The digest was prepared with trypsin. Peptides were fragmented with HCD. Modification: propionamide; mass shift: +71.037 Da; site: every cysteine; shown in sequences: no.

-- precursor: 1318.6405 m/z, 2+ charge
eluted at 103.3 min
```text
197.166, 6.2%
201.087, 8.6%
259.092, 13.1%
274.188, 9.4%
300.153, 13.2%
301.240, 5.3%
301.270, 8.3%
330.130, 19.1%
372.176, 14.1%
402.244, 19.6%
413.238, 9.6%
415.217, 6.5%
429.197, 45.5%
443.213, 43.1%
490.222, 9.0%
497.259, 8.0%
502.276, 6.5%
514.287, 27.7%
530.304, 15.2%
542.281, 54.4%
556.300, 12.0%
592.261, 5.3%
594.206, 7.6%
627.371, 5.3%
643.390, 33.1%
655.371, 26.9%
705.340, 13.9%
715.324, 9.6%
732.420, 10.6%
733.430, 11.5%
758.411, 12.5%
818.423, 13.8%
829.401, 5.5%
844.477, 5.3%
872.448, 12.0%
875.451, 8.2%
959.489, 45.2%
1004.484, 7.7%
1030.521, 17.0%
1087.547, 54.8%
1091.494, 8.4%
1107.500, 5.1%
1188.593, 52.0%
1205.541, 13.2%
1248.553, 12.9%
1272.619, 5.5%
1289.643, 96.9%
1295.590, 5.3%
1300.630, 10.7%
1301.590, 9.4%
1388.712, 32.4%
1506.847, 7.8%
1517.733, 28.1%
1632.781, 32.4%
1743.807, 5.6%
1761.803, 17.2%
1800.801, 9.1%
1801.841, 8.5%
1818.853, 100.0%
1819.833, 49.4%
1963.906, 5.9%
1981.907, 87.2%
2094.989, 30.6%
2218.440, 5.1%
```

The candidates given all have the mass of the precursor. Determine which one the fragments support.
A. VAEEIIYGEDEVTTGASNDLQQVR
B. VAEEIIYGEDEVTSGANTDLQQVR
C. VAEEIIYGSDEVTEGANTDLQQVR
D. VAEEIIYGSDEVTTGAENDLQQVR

Candidate A. Matched b and y fragment ions: 26 for A, 22 for B, 15 for C and 16 for D.

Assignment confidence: 99%
Fragment ions: y17 1818.853; y12 1289.643; y18 1981.907; y10 1087.547; b5 542.281; y11 1188.593; b4 429.197; y8 959.489; int. AEEI 443.213; y5 643.390; y13 1388.712; y15 1632.781; y19 2094.989; y14 1517.733; a5 514.287; b6 655.371; y3 402.244; int. AEE 330.130; y16 1761.803; y9 1030.521; y4 530.304; int. EEI 372.176; b7 818.423; b3 300.153; int. EE 259.092; b11 1248.553; y6 758.411; y7 872.448; y2 274.188; y17-H2O 1800.801; int. AE 201.087; y17-NH3 1801.841; b8 875.451; b9 1004.484; y18-H2O 1963.906; y16-H2O 1743.807; y12-NH3 1272.619; a6 627.371